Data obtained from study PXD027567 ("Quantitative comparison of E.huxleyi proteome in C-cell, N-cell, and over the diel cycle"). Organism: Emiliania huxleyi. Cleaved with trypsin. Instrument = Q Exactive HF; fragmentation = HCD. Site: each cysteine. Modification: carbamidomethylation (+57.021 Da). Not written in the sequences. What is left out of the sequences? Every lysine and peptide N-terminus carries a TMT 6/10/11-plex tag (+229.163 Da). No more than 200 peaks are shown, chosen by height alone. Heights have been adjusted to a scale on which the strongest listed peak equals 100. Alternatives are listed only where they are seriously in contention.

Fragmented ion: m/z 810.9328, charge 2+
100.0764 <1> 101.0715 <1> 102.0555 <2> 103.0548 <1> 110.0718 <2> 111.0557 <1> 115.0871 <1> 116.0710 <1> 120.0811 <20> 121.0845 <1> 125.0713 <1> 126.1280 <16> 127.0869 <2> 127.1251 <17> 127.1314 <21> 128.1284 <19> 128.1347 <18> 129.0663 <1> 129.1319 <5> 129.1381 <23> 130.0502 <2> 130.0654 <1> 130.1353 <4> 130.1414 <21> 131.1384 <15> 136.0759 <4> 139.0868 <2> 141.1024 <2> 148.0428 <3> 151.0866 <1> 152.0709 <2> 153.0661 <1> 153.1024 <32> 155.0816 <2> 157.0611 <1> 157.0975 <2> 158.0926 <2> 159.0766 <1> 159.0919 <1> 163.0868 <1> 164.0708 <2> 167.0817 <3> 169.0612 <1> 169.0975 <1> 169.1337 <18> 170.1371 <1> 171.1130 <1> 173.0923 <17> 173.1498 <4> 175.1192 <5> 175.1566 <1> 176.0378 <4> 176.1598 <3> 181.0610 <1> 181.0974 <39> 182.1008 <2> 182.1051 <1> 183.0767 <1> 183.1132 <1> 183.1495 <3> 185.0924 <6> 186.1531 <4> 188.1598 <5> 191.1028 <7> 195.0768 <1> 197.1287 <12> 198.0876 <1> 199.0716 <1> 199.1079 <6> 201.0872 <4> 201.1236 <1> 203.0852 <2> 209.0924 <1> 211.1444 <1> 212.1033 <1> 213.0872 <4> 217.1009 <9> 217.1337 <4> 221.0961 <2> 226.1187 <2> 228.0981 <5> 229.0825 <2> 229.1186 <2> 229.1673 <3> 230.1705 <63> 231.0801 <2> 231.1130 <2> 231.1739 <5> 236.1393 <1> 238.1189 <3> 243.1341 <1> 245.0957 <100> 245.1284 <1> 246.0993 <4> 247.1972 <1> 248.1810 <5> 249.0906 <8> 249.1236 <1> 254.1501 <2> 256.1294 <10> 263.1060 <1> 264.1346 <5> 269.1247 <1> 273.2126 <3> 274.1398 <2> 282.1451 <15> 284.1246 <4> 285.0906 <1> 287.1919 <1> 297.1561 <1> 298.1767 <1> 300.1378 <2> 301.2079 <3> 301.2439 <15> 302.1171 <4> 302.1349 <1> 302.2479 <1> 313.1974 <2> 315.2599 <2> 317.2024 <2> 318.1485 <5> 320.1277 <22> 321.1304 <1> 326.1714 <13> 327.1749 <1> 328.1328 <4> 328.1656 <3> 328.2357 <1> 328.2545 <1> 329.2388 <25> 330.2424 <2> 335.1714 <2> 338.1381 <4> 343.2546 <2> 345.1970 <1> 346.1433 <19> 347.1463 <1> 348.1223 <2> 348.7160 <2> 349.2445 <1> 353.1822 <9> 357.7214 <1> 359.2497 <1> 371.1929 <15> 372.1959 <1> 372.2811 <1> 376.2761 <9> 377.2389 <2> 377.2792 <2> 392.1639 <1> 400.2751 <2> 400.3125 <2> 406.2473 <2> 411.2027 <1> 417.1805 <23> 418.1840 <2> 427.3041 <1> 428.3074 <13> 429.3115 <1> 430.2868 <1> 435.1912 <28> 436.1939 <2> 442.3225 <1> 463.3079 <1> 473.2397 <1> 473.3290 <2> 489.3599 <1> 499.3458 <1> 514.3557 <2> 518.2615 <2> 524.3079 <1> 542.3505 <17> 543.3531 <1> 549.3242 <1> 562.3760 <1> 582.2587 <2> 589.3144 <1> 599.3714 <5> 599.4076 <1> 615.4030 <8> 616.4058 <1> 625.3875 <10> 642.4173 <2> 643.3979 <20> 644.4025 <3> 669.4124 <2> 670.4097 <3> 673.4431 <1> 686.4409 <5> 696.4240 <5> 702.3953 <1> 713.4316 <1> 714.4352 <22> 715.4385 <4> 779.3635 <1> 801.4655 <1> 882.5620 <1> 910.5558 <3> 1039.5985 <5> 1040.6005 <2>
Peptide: VVNTAPVEFPM(ox)TA
Match probability: 0.99
Mods: oxidation on M11 | Theoretical neutral mass: 1619.8432 Da | Precursor mass error: +4.8 ppm | Explained intensity: 53% | Bonds covered: 10 of 12 | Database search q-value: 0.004 | Measured neutral mass: 1619.851 Da | Termini: one end was not made by the enzyme
Matched peaks:
cleaved tag	230.1705
y(4)+	435.1912
b(1)+	329.2388
y(4)-H2O+	417.1805
reporter ion	129.1381
y(3)-H2O+	320.1277
b(5)+	714.4352
reporter ion	127.1314
reporter ion	130.1414
b(4)+	643.3979
immonium F	120.0811
reporter ion	128.1284
int PM(ox)T	346.1433
reporter ion	128.1347
reporter ion	127.1251
y(2)-H2O+	173.0923
b(3)+	542.3505
reporter ion	126.1280
reporter ion	131.1384
y(4)-CH4SO+	371.1929
a(1)+	301.2439
b(2)+	428.3074
int PVE	326.1714
b(4)-H2O+	625.3875
a(4)+	615.4030
y(2)+	191.1028
reporter ion	129.1319
b(5)-H2O+	696.4240
b(8)+	1039.5985
cleaved tag isotope	231.1739
a(5)+	686.4409
int PM(ox)T-H2O	328.1328
y(3)+	338.1381
reporter ion	130.1353
b(5)+ isotope	715.4385
b(7)+	910.5558
b(4)+ isotope	644.4025
y(4)+ isotope	436.1939
y(3)-CH4SO+	274.1398
a(2)+	400.3125
y(4)-H2O+ isotope	418.1840
a(3)+	514.3557
y(5)+	582.2587
b(1)+ isotope	330.2424
y(5)-CH4SO+	518.2615
b(8)+ isotope	1040.6005
immonium E	102.0555
a(1)+ isotope	302.2479
y(4)-CH4SO+ isotope	372.1959
a(4)+ isotope	616.4058
int PVEF	473.2397
a(7)+	882.5620
b(2)+ isotope	429.3115
int FPM(ox)	392.1639
b(3)+ isotope	543.3531
y(3)-H2O+ isotope	321.1304
int PVE isotope	327.1749
int PM(ox)T isotope	347.1463
immonium F isotope	121.0845